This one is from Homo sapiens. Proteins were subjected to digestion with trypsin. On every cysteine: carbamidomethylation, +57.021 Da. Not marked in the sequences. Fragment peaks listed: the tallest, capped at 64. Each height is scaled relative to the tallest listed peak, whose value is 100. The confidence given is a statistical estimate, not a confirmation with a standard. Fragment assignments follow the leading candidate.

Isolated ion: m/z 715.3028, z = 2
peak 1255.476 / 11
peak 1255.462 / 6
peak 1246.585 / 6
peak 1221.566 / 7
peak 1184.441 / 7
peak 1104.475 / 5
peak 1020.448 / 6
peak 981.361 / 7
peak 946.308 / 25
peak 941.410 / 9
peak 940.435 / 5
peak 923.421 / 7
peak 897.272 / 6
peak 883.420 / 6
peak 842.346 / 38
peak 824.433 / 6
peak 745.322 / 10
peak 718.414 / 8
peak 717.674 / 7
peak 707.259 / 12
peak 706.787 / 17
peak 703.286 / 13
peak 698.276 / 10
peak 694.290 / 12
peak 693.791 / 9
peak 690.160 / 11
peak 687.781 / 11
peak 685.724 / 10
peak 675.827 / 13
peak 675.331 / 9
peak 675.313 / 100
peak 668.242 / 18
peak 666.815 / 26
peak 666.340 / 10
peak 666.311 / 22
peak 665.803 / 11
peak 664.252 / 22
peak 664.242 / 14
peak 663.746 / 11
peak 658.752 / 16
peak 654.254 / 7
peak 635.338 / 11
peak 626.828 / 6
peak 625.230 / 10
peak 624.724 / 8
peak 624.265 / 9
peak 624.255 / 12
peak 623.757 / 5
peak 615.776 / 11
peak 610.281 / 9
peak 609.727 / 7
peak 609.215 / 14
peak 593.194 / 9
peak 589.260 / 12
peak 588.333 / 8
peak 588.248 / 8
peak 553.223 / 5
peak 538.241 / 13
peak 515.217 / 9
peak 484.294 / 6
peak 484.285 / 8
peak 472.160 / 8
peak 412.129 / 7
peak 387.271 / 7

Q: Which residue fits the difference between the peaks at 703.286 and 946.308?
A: The peaks are 243.022 apart, matching tyrosine (Y) with phosphorylation with residue mass 243.030.

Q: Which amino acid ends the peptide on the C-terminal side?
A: R, that is, arginine.

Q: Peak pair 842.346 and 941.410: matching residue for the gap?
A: The observed gap, 99.064, agrees with the residue mass of valine (V), 99.068.

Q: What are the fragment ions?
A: {"y4": 588.248, "y5 +D": 703.286, "y6 +Y[Phospho]": 946.308, "y8++ +RD": 609.215, "y9++ +V": 658.752, "b4": 484.285, "b6 +Y[Phospho]D": 842.346, "b7 +V": 941.410, "b8 +Y[Phospho]": 1184.441, "b9 +A": 1255.476, "y3-NH3": 472.160, "parent-H3PO4++": 666.311, "parent-NH3++": 706.787, "parent-H3PO4++ isotope": 666.815}

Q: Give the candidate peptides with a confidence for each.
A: IVRDY[Phospho]DVY[Phospho]AR - 99%

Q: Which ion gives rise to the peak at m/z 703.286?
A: m/z: 703.286 | Ion: y5 | Description: the last 5 residues (DVYAR), charge 1+